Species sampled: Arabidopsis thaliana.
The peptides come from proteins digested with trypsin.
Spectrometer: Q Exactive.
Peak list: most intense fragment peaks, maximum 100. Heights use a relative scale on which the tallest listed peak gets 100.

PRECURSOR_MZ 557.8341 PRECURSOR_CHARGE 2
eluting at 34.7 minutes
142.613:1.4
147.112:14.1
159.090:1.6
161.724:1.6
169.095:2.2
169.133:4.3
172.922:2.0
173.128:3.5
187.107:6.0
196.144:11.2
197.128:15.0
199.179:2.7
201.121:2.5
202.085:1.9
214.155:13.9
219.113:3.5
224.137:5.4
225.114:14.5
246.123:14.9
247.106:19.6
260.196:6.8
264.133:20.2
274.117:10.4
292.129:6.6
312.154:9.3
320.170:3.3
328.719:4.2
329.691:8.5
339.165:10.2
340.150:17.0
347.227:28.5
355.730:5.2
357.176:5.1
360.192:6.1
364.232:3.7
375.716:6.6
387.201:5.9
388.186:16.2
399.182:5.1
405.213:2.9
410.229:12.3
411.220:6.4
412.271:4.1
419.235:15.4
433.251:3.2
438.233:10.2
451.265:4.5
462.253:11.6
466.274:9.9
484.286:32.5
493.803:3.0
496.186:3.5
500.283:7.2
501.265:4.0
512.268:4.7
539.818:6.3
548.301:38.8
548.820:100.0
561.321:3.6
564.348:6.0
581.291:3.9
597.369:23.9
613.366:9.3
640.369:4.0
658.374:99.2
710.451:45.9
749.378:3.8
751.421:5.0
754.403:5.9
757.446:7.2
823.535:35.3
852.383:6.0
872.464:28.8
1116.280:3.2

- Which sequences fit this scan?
  QYILLHSLK
Confidence: almost certain, 99%

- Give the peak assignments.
  - y(1)+, 147.112
- internal-SL-CO, 173.128
- internal-SL, 201.121
- y(2)+, 260.196
- a(2)+, 264.133
- b(2)-H2O+, 274.117
- b(2)+, 292.129
- y(3)+, 347.227
- y(6)++, 355.730
- internal-LLH, 364.232
- b(6)-H2O++, 375.716
- b(3)-H2O+, 387.201
- b(3)-NH3+, 388.186
- b(3)+, 405.213
- y(7)++, 412.271
- b(7)-H2O++, 419.235
- internal-LLHS, 451.265
- y(4)-H2O+, 466.274
- y(4)+, 484.286
- y(8)++, 493.803
- b(4)-H2O+, 500.283
- b(4)-NH3+, 501.265
- y(5)+, 597.369
- b(5)-H2O+, 613.366
- y(6)+, 710.451
- y(7)+, 823.535
Likely co-fragmented peptide: QLDVPVDSLK/2 at m/z 557.31, with b(3)+ 357.176, y(4)+ 462.253, y(5)+ 561.321, y(6)+ 658.374, y(7)+ 757.446, y(8)+ 872.464